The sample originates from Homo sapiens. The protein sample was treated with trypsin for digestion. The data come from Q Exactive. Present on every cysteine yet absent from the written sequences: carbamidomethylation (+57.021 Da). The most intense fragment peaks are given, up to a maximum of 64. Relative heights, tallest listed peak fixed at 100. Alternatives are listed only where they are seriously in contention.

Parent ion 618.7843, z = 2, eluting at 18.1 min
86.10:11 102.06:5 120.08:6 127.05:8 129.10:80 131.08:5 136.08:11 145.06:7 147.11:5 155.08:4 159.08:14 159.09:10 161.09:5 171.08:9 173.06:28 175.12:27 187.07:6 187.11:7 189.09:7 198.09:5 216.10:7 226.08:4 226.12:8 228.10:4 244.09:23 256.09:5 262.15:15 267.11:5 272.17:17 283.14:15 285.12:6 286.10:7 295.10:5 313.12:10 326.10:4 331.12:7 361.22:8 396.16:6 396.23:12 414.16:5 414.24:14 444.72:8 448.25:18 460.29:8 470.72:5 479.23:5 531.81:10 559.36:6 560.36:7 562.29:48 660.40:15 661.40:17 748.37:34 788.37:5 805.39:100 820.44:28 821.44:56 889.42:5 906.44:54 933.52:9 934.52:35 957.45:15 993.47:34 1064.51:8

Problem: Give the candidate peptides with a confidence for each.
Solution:
1) GDASTGWNSVSR (confidence 99%)

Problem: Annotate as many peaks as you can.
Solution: int AS-CO at 131.08, a2 at 145.06, int AS at 159.08, immonium W at 159.09, int ST-CO at 161.09, int ST-H2O at 171.08, b2 at 173.06, y1 at 175.12, int DA at 187.07, int SV at 187.11, int ST at 189.09, a3 at 216.10, b3-H2O at 226.08, b3 at 244.09, y2 at 262.15, b4-H2O at 313.12, b4 at 331.12, y3 at 361.22, b5-H2O at 414.16, y8-H2O^2 at 444.72, y4 at 448.25, y5 at 562.29, y6 at 748.37, y7-NH3 at 788.37, y7 at 805.39, y8-NH3 at 889.42, y8 at 906.44, y9 at 993.47, y10 at 1064.51

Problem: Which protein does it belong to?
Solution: Collagen triple helix repeat-containing protein 1 (CTHRC1, Q96CG8), residues 224 to 235.

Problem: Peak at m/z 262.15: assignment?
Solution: The peak at m/z 262.15 is the ion y2, which here means the last 2 residues (SR), charge 1+.

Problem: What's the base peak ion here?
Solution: It is y7 at m/z 805.39: the last 7 residues (GWNSVSR), charge 1+.